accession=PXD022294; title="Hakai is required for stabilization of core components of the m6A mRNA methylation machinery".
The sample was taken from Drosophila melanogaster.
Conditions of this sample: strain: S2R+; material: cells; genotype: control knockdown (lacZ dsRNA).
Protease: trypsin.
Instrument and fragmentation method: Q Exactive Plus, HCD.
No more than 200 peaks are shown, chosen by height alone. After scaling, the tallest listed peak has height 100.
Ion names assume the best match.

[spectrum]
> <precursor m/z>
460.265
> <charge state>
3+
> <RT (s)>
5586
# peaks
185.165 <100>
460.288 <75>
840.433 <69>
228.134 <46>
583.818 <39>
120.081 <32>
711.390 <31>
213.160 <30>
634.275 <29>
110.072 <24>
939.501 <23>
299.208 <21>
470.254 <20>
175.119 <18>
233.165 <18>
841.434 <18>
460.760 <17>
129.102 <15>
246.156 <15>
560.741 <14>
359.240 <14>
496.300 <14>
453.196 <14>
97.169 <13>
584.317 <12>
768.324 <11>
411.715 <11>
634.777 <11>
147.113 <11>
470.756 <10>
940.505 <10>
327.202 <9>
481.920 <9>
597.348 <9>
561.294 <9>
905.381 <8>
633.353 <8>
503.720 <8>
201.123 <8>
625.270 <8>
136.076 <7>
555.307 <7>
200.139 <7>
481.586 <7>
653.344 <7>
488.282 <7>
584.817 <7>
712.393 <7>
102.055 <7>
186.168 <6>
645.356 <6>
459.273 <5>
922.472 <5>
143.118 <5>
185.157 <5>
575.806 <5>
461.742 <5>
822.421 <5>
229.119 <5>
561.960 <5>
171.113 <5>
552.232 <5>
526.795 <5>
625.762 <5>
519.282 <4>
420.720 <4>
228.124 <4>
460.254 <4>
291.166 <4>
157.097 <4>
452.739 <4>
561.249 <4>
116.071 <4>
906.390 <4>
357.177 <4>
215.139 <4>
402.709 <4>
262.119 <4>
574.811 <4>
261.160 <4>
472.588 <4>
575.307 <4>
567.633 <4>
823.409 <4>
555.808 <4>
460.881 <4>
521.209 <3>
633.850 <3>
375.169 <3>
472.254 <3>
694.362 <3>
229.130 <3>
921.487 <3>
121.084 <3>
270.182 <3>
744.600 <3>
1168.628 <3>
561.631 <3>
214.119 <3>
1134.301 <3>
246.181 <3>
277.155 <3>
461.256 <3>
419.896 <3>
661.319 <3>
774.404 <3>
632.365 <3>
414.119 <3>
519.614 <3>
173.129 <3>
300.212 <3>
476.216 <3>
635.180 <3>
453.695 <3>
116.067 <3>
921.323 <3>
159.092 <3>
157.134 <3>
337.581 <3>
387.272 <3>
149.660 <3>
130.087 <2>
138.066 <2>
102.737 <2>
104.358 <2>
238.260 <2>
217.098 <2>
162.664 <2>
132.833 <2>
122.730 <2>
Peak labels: 175.119 [y1], 246.156 [y2], 359.240 [y3], 496.300 [y4], 597.348 [y5], 711.390 [y6], 840.433 [y7], 420.720 [y7^2+], 939.501 [y8], 470.254 [y8^2+], 526.795 [y9^2+], 555.307 [y10^2+], 583.818 [y11^2+], 633.353 [y12^2+], 213.160 [b2], 270.182 [b3], 327.202 [b4], 694.362 [y6-NH3], 822.421 [y7-H2O], 823.409 [y7-NH3], 411.715 [y7-H2O^2+], 921.487 [y8-H2O], 922.472 [y8-NH3], 574.811 [y11-H2O^2+], 185.165 [a2], 299.208 [a4], 129.102 [VG-CO internal], 143.118 [GL-CO internal], 157.097 [VG internal], 171.113 [GL internal], 201.123 [VE-CO internal], 214.119 [VGG internal], 228.134 [GGL internal], 229.119 [VE internal], 102.055 [Imm-E], 110.072 [Imm-H], 186.168 [a2 isotope], 300.212 [a4 isotope], 470.756 [y8^2+ isotope], 555.808 [y10^2+ isotope], 575.307 [y11-H2O^2+ isotope], 575.806 [y11-H2O^2+ 2nd isotope], 584.317 [y11^2+ isotope], 584.817 [y11^2+ 2nd isotope], 633.850 [y12^2+ isotope], 712.393 [y6 isotope], 841.434 [y7 isotope], 940.505 [y8 isotope]
Suggested sequence: IVGGLVENTHIAR
Match confidence: 0.99
Mods: none; Formula: C60H103N19O18; Calculated mass: 1377.7728 Da; Matched intensity: 57%; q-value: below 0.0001; Protein match: Uncharacterized protein (Dmel\CG4554, Q9W246); Neutral mass: 1377.773 Da